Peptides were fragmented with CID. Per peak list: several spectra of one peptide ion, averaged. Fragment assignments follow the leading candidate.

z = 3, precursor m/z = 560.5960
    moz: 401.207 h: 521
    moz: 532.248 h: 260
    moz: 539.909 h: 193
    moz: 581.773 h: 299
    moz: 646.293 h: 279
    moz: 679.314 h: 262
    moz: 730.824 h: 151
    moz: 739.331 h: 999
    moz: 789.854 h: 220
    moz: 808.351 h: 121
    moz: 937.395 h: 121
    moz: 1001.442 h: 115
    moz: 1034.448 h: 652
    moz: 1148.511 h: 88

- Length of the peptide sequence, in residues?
  Peptide length = 13 residues.

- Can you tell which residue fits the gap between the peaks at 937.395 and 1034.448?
  Gap of 97.053 observed, consistent with residue mass 97.053 for proline (P).

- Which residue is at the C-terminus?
  R, arginine.

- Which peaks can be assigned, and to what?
  401.207 (y3), 532.248 (y4), 679.314 (y5), 808.351 (y6), 937.395 (y7), 1034.448 (y8), 581.773 (y9^2), 646.293 (y10^2), 739.331 (y11^2), 789.854 (y12^2), 1001.442 (b8), 1148.511 (b9), 730.824 (y11-17^2)

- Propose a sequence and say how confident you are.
  TTWEKPEEFMPER - 0.99

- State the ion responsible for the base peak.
  The peak at m/z 739.331 is the ion y11^2, which here means the last 11 residues (WEKPEEFMPER), charge 2+.